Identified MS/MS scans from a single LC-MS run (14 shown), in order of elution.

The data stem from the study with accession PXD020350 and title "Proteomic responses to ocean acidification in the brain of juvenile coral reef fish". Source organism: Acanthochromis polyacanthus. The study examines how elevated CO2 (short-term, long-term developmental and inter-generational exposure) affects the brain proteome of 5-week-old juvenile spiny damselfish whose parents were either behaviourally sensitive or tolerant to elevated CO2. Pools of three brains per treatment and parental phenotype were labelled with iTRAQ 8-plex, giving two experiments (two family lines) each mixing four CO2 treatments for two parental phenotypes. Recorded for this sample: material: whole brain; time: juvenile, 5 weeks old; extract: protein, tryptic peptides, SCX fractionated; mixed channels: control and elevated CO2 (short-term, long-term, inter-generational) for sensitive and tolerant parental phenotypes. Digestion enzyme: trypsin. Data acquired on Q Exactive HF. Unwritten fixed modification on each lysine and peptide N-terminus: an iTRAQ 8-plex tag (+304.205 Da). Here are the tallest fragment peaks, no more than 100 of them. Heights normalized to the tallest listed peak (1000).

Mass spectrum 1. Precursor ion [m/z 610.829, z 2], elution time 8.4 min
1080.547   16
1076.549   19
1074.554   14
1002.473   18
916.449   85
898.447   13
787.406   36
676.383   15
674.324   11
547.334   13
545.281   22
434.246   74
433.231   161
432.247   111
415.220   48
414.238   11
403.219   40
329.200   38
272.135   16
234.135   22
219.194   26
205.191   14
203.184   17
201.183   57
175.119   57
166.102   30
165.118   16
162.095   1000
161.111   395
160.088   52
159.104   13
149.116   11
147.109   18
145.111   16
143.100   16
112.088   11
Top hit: ELEQQNR (prob. 0.90)
Modifications: only the fixed ones; Formula: C43[13C]7H85N16[15N]O18; Share of listed intensity explained: 7%; Bond coverage: 4 of 6; Precursor neutral mass: 1219.643 Da
Fragment assignments: immonium R-NH3 (112.09), y1 (175.12), y2-NH3 (272.14), y4 (545.28), b2 (547.33), y5 (674.32), b3 (676.38), y6 (787.41)

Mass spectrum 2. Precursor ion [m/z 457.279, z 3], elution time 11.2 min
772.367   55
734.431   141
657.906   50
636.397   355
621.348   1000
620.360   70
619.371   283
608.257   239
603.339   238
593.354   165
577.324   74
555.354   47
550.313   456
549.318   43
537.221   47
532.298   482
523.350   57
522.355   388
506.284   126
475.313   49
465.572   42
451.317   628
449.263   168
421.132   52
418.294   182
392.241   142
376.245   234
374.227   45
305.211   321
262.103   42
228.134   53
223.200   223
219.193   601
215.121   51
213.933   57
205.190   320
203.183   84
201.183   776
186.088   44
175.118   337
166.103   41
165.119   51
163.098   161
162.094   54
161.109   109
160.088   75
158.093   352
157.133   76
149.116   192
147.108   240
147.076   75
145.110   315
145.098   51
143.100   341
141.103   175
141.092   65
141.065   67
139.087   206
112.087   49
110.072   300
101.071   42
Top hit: SGTAINAK (prob. 0.99)
Modifications: only the fixed ones; Formula: C45[13C]14H104N16[15N]2O18; Share of listed intensity explained: 40%; Bond coverage: 7 of 7; Precursor neutral mass: 1368.815 Da
Fragment assignments: tag ion (305.21), b1 (392.24), b2 (449.26), y1 (451.32), y2 (522.36), b3-H2O (532.30), b3 (550.31), a4 (593.35), b4-H2O (603.34), y3-NH3 (619.37), b4 (621.35), y3 (636.40), b5 (734.43)

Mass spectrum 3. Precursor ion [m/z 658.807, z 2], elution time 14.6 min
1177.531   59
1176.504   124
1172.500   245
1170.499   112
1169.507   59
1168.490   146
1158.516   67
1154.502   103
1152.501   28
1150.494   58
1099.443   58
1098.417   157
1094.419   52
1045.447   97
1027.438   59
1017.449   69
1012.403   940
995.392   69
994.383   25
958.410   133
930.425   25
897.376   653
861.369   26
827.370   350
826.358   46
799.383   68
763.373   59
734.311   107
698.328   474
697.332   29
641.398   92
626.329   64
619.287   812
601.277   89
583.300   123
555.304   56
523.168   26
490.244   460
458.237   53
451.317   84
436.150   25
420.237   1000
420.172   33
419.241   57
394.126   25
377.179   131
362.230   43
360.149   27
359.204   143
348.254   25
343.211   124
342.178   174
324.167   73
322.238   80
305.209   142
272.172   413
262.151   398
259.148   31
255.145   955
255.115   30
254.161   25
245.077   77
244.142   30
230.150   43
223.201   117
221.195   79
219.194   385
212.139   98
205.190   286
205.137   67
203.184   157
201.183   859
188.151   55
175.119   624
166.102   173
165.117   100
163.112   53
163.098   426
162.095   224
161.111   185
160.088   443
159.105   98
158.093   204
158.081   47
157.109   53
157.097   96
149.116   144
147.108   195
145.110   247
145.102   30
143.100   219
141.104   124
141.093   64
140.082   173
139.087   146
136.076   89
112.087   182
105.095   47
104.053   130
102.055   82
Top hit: DYDEMSPR (prob. 0.99)
Modifications: only the fixed ones; Formula: C48[13C]7H85N14[15N]O20S; Share of listed intensity explained: 44%; Bond coverage: 7 of 7; Precursor neutral mass: 1315.599 Da
Fragment assignments: immonium E (102.06), immonium M (104.05), immonium R-NH3 (112.09), immonium Y (136.08), y1-H2O (157.11), y1-NH3 (158.09), y1 (175.12), internal DE (245.08), y2-H2O (254.16), y2-NH3 (255.15), y2 (272.17), y3-NH3 (342.18), y3 (359.20), b1 (420.24), y4 (490.24), a2 (555.30), b2 (583.30), y5-H2O (601.28), y5 (619.29), b3 (698.33), y6 (734.31), b4 (827.37), y7 (897.38), b5 (958.41), a6 (1017.45), b6-H2O (1027.44), b6 (1045.45)

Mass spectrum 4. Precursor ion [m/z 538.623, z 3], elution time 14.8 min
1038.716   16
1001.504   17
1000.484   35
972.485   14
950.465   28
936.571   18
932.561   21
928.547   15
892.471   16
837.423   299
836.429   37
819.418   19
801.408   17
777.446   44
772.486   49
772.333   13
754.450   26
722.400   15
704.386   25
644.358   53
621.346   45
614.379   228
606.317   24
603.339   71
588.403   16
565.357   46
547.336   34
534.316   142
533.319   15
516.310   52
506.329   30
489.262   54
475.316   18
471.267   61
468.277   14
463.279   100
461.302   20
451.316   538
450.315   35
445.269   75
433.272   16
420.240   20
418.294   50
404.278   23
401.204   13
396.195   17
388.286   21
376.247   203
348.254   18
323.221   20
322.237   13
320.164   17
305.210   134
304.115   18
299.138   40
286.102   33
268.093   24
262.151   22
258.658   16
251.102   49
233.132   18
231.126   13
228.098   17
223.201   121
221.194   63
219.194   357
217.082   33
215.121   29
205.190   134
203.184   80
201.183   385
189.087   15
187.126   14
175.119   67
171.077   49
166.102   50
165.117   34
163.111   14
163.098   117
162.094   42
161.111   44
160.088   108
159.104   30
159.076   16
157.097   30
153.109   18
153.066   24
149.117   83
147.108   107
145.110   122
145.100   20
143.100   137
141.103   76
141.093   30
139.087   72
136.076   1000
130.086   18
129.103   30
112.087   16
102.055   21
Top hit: ASASTDYYK (prob. 0.99)
Modifications: only the fixed ones; Formula: C58[13C]14H112N16[15N]2O23; Share of listed intensity explained: 47%; Bond coverage: 8 of 8; Precursor neutral mass: 1612.847 Da
Fragment assignments: immonium Y (136.08), internal SA (159.08), internal ST-H2O (171.08), internal ST (189.09), internal TD (217.08), internal STD-H2O (286.10), internal STD (304.12), tag ion (305.21), a1 (348.25), b1 (376.25), b2-H2O (445.27), y1 (451.32), b2 (463.28), b3-H2O (516.31), b3 (534.32), b4-H2O (603.34), y2 (614.38), b4 (621.35), b5-H2O (704.39), b5 (722.40), y3 (777.45), b6-H2O (819.42), b6 (837.42), y4 (892.47), a7 (972.49), b7 (1000.48)

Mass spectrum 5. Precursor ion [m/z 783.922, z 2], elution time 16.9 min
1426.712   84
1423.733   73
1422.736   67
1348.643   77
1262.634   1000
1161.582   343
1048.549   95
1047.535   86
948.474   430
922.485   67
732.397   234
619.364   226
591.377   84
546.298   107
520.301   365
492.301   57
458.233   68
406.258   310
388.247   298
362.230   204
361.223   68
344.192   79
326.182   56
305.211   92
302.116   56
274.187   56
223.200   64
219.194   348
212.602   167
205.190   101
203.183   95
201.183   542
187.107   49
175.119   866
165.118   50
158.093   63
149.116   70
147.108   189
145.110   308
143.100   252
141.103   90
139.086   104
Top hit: TNVSESVANSVR (prob. 0.99)
Modifications: only the fixed ones; Formula: C57[13C]7H111N20[15N]O24; Share of listed intensity explained: 45%; Bond coverage: 9 of 11; Precursor neutral mass: 1565.829 Da
Fragment assignments: y1-NH3 (158.09), y1 (175.12), internal VS (187.11), y2 (274.19), tag ion (305.21), y3-NH3 (344.19), y3 (361.22), b1 (406.26), y4-NH3 (458.23), a2 (492.30), b2 (520.30), y5 (546.30), a3 (591.38), b3 (619.36), y7 (732.40), b6 (922.49), y9 (948.47), y10 (1047.54), y11 (1161.58)

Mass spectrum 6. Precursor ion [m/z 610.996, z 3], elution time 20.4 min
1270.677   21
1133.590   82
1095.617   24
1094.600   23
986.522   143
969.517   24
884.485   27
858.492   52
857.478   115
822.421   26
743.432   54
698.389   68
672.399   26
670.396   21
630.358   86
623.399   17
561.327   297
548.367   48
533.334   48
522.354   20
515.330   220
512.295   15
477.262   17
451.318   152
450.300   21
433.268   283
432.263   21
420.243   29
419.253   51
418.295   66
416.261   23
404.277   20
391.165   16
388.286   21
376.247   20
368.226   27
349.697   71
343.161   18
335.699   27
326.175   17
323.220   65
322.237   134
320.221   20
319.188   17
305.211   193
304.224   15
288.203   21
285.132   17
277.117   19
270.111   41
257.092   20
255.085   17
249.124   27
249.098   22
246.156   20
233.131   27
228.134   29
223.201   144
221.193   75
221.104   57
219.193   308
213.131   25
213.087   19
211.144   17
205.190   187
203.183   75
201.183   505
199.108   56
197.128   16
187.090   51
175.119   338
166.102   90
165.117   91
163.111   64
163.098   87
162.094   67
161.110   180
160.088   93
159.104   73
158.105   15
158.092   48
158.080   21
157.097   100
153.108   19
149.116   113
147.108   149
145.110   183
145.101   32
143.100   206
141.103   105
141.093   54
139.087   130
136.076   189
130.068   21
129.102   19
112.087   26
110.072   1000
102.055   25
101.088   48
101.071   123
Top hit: QQHFENLDVQLR (prob. 0.99)
Modifications: only the fixed ones; Formula: C73[13C]7H127N24[15N]O24; Share of listed intensity explained: 40%; Bond coverage: 11 of 11; Precursor neutral mass: 1829.966 Da
Fragment assignments: immonium Q (101.07), immonium E (102.06), immonium H (110.07), immonium R-NH3 (112.09), y1-NH3 (158.09), y1 (175.12), y2 (288.20), tag ion (305.21), internal NLD (343.16), b3(2+) (349.70), y3 (416.26), y7-H2O(2+) (420.24), b1 (433.27), y4 (515.33), a2 (533.33), b2 (561.33), y5 (630.36), a3 (670.40), b3 (698.39), y6 (743.43), y7 (857.48), y8-NH3 (969.52), y8 (986.52), y9 (1133.59)

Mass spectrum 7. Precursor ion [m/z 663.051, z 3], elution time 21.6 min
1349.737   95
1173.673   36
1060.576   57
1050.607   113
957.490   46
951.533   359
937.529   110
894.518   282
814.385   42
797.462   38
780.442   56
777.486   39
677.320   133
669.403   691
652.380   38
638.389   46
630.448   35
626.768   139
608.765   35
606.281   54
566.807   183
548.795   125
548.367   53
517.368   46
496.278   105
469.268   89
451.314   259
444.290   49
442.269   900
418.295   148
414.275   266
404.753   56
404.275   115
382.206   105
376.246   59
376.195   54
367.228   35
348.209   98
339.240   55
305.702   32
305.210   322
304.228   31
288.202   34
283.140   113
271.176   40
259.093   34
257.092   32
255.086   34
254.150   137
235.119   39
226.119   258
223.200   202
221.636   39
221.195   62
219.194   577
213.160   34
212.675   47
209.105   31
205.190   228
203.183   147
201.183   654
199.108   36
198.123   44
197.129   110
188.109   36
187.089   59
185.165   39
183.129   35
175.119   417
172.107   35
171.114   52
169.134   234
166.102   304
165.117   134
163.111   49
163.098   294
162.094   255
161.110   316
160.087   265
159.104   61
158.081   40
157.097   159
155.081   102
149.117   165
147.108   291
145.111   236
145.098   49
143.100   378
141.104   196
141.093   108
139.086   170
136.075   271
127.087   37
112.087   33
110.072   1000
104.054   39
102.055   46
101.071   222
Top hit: HPVGLEVGPQPQGVLR (prob. 0.99)
Modifications: only the fixed ones; Formula: C82[13C]7H147N26[15N]O24; Share of listed intensity explained: 39%; Bond coverage: 12 of 15; Precursor neutral mass: 1986.131 Da
Fragment assignments: immonium Q (101.07), immonium E (102.06), immonium H (110.07), immonium R-NH3 (112.09), y1 (175.12), b1(2+) (221.64), internal PVG (254.15), y2-NH3 (271.18), internal GPQ (283.14), y2 (288.20), tag ion (305.21), b4(2+) (348.21), internal VGPQ (382.21), b5(2+) (404.75), a1 (414.28), b1 (442.27), y4 (444.29), b6(2+) (469.27), b3 (638.39), y6-NH3 (652.38), y6 (669.40), y7-NH3 (780.44), y7 (797.46), y8 (894.52), b6 (937.53), y9 (951.53), y10 (1050.61), y13 (1349.74)
Probable second peptide in the scan: IVLEEGNLHATEGSGR (3+, m/z 662.69): y4 (376.20), y6 (606.28), b3 (630.45), y7 (677.32)

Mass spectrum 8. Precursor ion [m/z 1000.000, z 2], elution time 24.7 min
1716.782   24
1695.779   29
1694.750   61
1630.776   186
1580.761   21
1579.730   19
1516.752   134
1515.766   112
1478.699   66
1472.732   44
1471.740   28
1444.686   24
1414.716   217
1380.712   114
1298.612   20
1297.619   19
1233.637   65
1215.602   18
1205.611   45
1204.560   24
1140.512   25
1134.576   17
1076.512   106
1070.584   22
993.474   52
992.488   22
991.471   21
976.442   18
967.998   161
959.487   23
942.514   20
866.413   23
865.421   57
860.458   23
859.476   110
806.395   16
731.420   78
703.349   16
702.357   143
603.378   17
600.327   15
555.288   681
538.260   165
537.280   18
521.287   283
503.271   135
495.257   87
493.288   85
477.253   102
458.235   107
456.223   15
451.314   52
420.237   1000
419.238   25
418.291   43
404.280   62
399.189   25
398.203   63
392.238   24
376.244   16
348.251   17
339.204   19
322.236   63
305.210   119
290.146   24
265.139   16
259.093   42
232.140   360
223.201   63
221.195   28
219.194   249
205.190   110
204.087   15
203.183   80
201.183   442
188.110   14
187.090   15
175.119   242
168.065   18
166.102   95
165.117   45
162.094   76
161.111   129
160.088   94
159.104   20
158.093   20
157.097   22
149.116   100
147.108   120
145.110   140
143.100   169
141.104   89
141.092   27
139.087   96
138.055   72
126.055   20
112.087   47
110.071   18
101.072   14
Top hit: DTPLQM[+15.9949]QYFPPEGR (prob. 0.99)
Modifications: oxidation on M6; Formula: C82[13C]7H135N22[15N]O27S; Share of listed intensity explained: 56%; Bond coverage: 11 of 13; Precursor neutral mass: 1997.985 Da
Fragment assignments: immonium Q (101.07), immonium R-NH3 (112.09), y1-NH3 (158.09), y1 (175.12), y2 (232.14), tag ion (305.21), internal PLQ (339.20), a1 (392.24), b1 (420.24), y4 (458.24), a2 (493.29), b2-H2O (503.27), b2 (521.29), y5-H2O (537.28), y5-NH3 (538.26), y5 (555.29), b3-H2O (600.33), y6 (702.36), b4 (731.42), b5 (859.48), y7 (865.42), b6-CH4SO (942.51), p-CH4SO(2+) (968.00), y8-NH3 (976.44), p-NH3(2+) (991.47), y8 (993.47), y9-CH4SO (1076.51), b7 (1134.58), y9 (1140.51), b8-CH4SO (1233.64), b8 (1297.62), b8+i (1298.61), b9-CH4SO (1380.71), y12-CH4SO (1414.72), b9 (1444.69), y12 (1478.70), y13-CH4SO (1515.77), y13 (1579.73)

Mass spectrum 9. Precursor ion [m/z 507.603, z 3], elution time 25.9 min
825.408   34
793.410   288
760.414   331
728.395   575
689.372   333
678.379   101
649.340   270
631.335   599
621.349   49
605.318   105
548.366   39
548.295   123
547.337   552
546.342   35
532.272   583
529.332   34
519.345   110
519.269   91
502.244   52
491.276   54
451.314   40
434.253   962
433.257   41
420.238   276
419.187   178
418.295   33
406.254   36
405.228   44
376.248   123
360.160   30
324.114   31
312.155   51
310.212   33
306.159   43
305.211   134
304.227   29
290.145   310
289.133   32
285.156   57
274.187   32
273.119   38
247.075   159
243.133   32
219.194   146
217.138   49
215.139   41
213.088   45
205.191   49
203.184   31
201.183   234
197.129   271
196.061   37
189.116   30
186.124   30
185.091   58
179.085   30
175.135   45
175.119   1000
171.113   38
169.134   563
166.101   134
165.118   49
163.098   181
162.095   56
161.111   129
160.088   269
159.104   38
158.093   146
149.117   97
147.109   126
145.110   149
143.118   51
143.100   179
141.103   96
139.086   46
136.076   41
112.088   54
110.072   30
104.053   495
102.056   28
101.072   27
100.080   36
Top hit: ELMDPVIEDR (prob. 0.99)
Modifications: only the fixed ones; Formula: C58[13C]7H109N16[15N]O22S; Share of listed intensity explained: 62%; Bond coverage: 9 of 9; Precursor neutral mass: 1519.787 Da
Fragment assignments: immonium E (102.06), immonium M (104.05), immonium R-NH3 (112.09), y1-NH3 (158.09), internal PV-CO (169.13), y1 (175.12), internal DP-CO (185.09), internal PV (197.13), internal DP (213.09), internal IE-CO (215.14), internal IE (243.13), internal MD (247.08), y2-NH3 (273.12), y2 (290.15), tag ion (305.21), internal PVI (310.21), internal DPV (312.16), internal LMD (360.16), a1 (406.25), y3 (419.19), b1 (434.25), a2 (519.35), b2-H2O (529.33), y4 (532.27), b2 (547.34), y5 (631.34), b3 (678.38), y6 (728.40), b4 (793.41), y7-H2O (825.41)

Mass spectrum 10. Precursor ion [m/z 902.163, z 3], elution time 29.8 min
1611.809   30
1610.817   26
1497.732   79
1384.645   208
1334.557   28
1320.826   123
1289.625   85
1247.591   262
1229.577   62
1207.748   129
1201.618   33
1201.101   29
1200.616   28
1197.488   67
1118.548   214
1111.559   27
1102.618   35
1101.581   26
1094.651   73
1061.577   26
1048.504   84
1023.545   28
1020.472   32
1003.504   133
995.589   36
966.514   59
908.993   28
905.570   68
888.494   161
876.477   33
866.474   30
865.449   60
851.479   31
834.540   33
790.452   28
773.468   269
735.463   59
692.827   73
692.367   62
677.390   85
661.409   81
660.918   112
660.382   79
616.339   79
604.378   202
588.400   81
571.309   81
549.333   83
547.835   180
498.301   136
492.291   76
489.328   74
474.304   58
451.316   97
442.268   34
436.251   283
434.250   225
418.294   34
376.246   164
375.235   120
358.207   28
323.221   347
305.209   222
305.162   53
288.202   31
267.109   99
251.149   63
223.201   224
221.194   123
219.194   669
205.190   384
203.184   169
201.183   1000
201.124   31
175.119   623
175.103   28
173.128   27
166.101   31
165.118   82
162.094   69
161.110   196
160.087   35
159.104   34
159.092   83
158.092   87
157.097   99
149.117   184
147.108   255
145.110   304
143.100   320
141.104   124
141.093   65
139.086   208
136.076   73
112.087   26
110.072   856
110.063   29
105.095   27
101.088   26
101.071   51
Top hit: EKEVLLHEDDDLWVSLR (prob. 0.99)
Modifications: only the fixed ones; Formula: C107[13C]14H194N30[15N]2O37; Share of listed intensity explained: 39%; Bond coverage: 15 of 16; Precursor neutral mass: 2703.467 Da
Fragment assignments: immonium H (110.07), immonium R-NH3 (112.09), y1-NH3 (158.09), immonium W (159.09), y1 (175.12), y2 (288.20), tag ion (305.21), y3-NH3 (358.21), y3 (375.24), b1 (434.25), y4 (474.30), b3(2+) (498.30), b4(2+) (547.84), b5(2+) (604.38), y5 (660.38), b6(2+) (660.92), y11(2+) (692.83), y6 (773.47), b9(2+) (851.48), y7 (888.49), b10(2+) (908.99), b11(2+) (966.51), b3 (995.59), b4 (1094.65), y9 (1118.55), b15-NH3(2+) (1200.62), b5 (1207.75), y10-H2O (1229.58), y10 (1247.59), b6 (1320.83), y11 (1384.65), y12 (1497.73), y13 (1610.82), y13+i (1611.81)

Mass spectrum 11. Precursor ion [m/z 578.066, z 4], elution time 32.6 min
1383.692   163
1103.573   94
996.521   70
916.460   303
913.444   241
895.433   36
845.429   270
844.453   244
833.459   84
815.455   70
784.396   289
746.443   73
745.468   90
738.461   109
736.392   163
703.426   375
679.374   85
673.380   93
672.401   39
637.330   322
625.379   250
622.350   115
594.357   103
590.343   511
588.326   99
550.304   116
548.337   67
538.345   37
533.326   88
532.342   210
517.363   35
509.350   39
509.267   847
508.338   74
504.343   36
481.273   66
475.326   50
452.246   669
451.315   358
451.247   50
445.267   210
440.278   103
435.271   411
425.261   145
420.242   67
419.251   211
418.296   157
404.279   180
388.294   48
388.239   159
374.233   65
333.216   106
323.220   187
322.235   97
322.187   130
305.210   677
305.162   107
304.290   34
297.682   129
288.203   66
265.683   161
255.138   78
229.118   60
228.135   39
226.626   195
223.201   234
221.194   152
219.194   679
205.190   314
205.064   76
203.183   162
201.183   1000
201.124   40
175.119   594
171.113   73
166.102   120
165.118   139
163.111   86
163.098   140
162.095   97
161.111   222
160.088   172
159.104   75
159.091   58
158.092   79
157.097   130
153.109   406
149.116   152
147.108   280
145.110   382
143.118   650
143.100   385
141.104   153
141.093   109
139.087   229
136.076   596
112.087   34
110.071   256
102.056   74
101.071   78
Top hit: M[+15.9949]GIGGLDKEFSDIFR (prob. 0.99)
Modifications: oxidation on M1; Formula: C89[13C]14H165N25[15N]2O30S; Share of listed intensity explained: 30%; Bond coverage: 13 of 14; Precursor neutral mass: 2308.235 Da
Fragment assignments: immonium E (102.06), immonium R-NH3 (112.09), y1-NH3 (158.09), y1 (175.12), internal GIG (228.14), y2-NH3 (305.16), tag ion (305.21), y2 (322.19), y3 (435.27), b2-CH4SO (445.27), b1 (452.25), a2 (481.27), b2 (509.27), y4 (550.30), a3 (594.36), b3 (622.35), y5 (637.33), b5-CH4SO (672.40), y8(2+) (673.38), b4 (679.37), b5 (736.39), y6 (784.40), y12(2+) (844.45), y7-H2O (895.43), y7 (913.44)
Probable second peptide in the scan: VADLIAGAEYHLR (3+, m/z 577.99): y2 (288.20), y3 (425.26), y4 (588.33), b3 (590.34), b4 (703.43), y7 (845.43), y8 (916.46)

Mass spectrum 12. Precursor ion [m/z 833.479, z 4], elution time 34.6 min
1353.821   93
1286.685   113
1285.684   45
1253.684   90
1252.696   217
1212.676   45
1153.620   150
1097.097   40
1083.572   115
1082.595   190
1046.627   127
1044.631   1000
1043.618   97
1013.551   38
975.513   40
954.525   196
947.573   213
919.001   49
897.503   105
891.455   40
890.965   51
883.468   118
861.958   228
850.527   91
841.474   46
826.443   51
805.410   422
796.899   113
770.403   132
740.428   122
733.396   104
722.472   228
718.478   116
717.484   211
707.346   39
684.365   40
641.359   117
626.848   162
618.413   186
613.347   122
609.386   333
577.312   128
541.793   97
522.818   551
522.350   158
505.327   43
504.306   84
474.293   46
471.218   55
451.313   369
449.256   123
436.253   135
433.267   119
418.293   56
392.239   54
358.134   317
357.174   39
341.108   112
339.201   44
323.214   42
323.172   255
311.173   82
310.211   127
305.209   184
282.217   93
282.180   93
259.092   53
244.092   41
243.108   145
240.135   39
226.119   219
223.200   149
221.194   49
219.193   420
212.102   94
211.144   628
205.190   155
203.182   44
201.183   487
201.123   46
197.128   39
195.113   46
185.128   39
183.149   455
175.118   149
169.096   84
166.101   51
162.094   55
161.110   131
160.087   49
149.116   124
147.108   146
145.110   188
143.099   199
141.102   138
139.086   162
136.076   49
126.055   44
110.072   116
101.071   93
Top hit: QAHELAQAVNQDLIAAPLVPPQLSAK (prob. 0.99)
Modifications: only the fixed ones; Formula: C135[13C]14H248N40[15N]2O43; Share of listed intensity explained: 49%; Bond coverage: 18 of 25; Precursor neutral mass: 3329.887 Da
Fragment assignments: immonium Q (101.07), immonium H (110.07), internal AAP (240.14), internal APL (282.18), tag ion (305.21), internal PLV (310.21), internal PPQ (323.17), internal PQL (339.20), internal QDL (357.17), internal NQD (358.13), b1 (433.27), internal PPQL (436.25), y1 (451.31), internal NQDL (471.22), y6(2+) (474.29), b2 (504.31), y2-NH3 (505.33), y2 (522.35), y7(2+) (522.82), b7(2+) (541.79), b8(2+) (577.31), y3 (609.39), b9(2+) (626.85), b3 (641.36), y4 (722.47), b4 (770.40), b12-NH3(2+) (796.90), b12(2+) (805.41), y5 (850.53), b13(2+) (861.96), y6 (947.57), b6 (954.53), y7 (1044.63), b7 (1082.60), b8 (1153.62), b9 (1252.70), y10 (1353.82)
Probable second peptide in the scan: TLHVEEVVPNVIEPSFGIGR (3+, m/z 832.80): y1 (175.12), y7 (733.40), y9 (975.51), b6 (1013.55), y12 (1285.68)

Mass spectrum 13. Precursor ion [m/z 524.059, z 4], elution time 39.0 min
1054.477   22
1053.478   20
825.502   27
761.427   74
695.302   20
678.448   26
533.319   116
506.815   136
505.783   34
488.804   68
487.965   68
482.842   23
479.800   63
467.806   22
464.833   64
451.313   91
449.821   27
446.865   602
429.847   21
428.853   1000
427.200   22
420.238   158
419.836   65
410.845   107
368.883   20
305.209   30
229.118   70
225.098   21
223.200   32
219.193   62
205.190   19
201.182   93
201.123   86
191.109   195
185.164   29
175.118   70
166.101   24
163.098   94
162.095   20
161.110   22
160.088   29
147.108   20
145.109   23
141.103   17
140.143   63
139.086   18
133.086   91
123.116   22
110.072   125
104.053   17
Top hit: DLLDLVASHFNLK (prob. 0.90)
Modifications: only the fixed ones; Formula: C82[13C]14H157N23[15N]2O26; Share of listed intensity explained: 15%; Bond coverage: 6 of 12; Precursor neutral mass: 2092.207 Da
Fragment assignments: immonium H (110.07), tag ion (305.21), b1 (420.24), y1 (451.31), b2 (533.32), y3 (678.45), b4 (761.43), y4 (825.50)

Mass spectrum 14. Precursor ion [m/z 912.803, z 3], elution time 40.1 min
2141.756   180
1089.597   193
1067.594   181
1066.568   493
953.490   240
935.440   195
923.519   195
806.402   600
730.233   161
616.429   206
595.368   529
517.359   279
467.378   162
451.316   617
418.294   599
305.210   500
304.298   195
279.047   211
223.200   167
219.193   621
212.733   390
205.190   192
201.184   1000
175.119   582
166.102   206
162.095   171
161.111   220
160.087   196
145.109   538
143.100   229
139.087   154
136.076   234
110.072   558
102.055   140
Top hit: LVVTQEDVELAYHEAMINMAR (prob. 0.90)
Modifications: only the fixed ones; Formula: C112[13C]7H194N31[15N]O37S2; Share of listed intensity explained: 36%; Bond coverage: 7 of 20; Precursor neutral mass: 2735.387 Da
Fragment assignments: immonium E (102.06), immonium H (110.07), immonium Y (136.08), y1 (175.12), tag ion (305.21), b1 (418.29), b2 (517.36), b3 (616.43), y7 (806.40), y8 (935.44), b7 (1089.60)